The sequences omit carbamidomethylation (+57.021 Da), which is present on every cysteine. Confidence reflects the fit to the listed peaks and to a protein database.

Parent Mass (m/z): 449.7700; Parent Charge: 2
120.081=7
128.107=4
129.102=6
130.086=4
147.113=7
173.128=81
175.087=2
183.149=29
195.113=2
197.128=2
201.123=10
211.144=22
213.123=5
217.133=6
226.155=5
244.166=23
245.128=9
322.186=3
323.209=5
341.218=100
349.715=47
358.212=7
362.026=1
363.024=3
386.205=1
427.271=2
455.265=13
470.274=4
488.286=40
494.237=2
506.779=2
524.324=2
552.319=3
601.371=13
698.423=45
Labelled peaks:
mz,ion
120.081,imm(F)
129.102,y1-H2O
130.086,y1-NH3
147.113,y1
173.128,a2
183.149,internal-LP-CO
195.113,internal-PP
201.123,b2
211.144,internal-LP
217.133,internal-FP-CO
226.155,y2-H2O
244.166,y2
245.128,internal-FP
323.209,y3-H2O
341.218,y3
349.715,y6²⁺
358.212,internal-PLF
455.265,internal-PLFP
470.274,y4-H2O
488.286,y4
552.319,internal-PLFPP
601.371,y5
698.423,y6
Call: SLPLFPPK [fairly high, 90%]
Share of listed intensity explained: 94% | Backbone bonds with an ion: 6 of 7 | Protein match: CapZ-interacting protein (RCSD1, Q6JBY9) | Taxon: Homo sapiens | Observed mass: 897.525 Da | Order not shown by the fragments: S1-L2

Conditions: Derived from Homo sapiens. Fragmentation was done with HCD.